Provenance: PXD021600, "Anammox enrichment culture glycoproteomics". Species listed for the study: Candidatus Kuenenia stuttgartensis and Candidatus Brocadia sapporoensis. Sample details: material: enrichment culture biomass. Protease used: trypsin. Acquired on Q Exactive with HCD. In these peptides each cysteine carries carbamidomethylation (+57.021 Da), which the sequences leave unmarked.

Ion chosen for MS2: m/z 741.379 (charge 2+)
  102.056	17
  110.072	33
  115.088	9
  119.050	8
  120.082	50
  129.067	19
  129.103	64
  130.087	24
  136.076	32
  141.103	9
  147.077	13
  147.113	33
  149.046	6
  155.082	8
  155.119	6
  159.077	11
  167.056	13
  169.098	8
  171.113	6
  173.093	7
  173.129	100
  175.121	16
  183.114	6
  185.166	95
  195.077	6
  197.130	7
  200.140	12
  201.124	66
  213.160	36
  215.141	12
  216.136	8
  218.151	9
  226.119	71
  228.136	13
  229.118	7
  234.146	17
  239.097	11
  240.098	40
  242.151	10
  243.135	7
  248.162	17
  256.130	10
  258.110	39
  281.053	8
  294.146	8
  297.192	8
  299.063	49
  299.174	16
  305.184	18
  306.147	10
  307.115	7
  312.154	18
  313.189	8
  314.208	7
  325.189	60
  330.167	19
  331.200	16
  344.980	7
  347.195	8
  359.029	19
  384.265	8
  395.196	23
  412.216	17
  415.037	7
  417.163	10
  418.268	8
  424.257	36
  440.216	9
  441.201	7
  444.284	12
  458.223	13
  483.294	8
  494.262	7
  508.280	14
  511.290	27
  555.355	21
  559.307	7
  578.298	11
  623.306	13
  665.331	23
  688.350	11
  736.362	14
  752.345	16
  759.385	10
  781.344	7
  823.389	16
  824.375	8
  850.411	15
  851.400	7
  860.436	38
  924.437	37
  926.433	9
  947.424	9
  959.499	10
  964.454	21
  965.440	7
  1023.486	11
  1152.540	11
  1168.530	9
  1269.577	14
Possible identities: {"VITGFNNASCLASK": "99%"}
Mods: only the fixed ones; Elemental formula: C63H104N18O21S; Theoretical neutral mass: 1480.7344 Da; Bond coverage: 11 of 13; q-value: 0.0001; From protein: CRISPR-associated protein Cas5 (KSMBR1_2761, Q1Q0Z9); Location: 82-95; Residues the ladder does not order: V1-I2, G4-F5
Peak annotations: {"120.082": "immonium F", "129.103": "y1-H2O", "130.087": "y1-NH3", "147.113": "y1", "185.166": "a2", "213.160": "b2", "216.136": "y2-H2O", "234.146": "y2", "305.184": "y3", "306.147": "int. TGF", "314.208": "b3", "418.268": "y4", "578.298": "y5", "665.331": "y6", "736.362": "y7", "850.411": "y8", "947.424": "y9-NH3", "964.454": "y9", "1168.530": "y11", "1269.577": "y12"}